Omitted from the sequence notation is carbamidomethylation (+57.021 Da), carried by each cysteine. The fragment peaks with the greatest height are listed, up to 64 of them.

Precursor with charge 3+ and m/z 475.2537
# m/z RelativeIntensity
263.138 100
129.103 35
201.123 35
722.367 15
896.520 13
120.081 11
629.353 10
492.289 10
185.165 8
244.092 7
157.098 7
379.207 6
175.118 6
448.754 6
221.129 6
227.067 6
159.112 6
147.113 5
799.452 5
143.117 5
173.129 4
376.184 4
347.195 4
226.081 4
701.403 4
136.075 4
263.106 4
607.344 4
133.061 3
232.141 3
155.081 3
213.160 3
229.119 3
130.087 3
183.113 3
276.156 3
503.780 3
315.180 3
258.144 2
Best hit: GVQDQPGLHLFGR [0.99]
Modifications: none | Calculated mass: 1422.7368 Da | Precursor error: +1.7 ppm | Cleavages seen: 8 of 12 | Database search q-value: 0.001 | Protein: GDH/6PGL endoplasmic bifunctional protein (H6pd, A6IUC4) | Protein positions: 435-447 | Measured neutral mass: 1422.739 Da
Explained peaks: 120.08 [F immonium], 129.10 [a2], 157.10 [b2], 175.12 [y1], 232.14 [y2], 315.18 [y5²⁺], 379.21 [y3], 448.75 [y8²⁺], 492.29 [y4], 629.35 [y5], 799.45 [y7], 896.52 [y8]

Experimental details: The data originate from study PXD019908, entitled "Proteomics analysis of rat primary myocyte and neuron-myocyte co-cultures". The specimen is from Rattus norvegicus. Conditions of this sample: material: neonatal cardiomyocyte and sympathetic neuron co-culture cells; treatment: co-culture with sympathetic stellate neurons. The proteins were cleaved with trypsin. Acquisition was done on Q Exactive.